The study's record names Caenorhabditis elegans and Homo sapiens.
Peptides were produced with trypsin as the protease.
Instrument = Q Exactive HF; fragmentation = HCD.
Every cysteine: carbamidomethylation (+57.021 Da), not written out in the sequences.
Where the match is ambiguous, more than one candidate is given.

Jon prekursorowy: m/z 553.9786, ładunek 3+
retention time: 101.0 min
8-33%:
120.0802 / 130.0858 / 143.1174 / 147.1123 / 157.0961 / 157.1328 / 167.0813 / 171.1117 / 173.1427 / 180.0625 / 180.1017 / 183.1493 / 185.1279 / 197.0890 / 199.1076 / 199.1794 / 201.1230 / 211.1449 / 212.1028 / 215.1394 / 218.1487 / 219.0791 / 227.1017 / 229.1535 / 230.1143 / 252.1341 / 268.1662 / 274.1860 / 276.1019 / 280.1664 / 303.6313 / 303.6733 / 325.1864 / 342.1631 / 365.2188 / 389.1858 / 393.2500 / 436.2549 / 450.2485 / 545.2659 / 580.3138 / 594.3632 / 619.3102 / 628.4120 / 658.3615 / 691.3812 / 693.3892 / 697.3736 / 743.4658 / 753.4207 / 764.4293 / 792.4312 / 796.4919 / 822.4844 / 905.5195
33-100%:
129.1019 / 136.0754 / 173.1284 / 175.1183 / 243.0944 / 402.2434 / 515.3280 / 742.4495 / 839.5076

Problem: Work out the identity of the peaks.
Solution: 175.1183 [y1], 274.1860 [y2], 402.2434 [y3], 515.3280 [y4], 628.4120 [y5], 742.4495 [y6], 839.5076 [y7], 157.0961 [b2], 545.2659 [b6], 658.3615 [b7], 822.4844 [y7-NH3], 129.1019 [a2], 276.1019 [internal M[Oxidation]AG], 325.1864 [internal PNL], 389.1858 [internal LM[Oxidation]AG], 136.0754 [imm Y]

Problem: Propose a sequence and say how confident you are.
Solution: GVLM[Oxidation]AGLYPNLIQVR (confidence 99%)

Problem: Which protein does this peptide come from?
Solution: ATP-dependent RNA helicase DHX30 (DHX30, Q7L2E3, Homo sapiens), residues 1017 to 1031.

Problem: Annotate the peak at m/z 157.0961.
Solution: What appears at m/z 157.0961 is b2, namely the first 2 residues (GV), charge 1+.

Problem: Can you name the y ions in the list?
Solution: y1, y2, y3, y4, y5, y6 and y7.